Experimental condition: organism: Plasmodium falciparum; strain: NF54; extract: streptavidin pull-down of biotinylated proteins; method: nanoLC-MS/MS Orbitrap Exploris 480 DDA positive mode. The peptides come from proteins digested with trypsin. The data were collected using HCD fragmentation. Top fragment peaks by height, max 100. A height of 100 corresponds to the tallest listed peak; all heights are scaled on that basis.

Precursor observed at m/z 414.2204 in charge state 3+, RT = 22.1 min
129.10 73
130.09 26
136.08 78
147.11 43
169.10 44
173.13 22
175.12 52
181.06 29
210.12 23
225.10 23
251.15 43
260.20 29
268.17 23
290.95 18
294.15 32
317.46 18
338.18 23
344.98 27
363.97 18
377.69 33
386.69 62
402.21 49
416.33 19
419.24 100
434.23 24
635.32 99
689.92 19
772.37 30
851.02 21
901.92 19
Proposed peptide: QNIIHSEPFR (prob. 0.90)
Modifications: none
Intensity explained: 50%
Cleavages seen: 4 of 9
Stretches of unproven order: Q1-I4, S6-E7, P8-F9
Interpreted peaks: 419.24 is y3, 635.32 is y5, 386.69 is y6(2+), 175.12 is y1, 402.21 is y3-17, 251.15 is internal IH, 377.69 is y6-18(2+), 772.37 is y6, 434.23 is y7-18(2+), 338.18 is b3-18, 210.12 is y3(2+), 225.10 is b2-18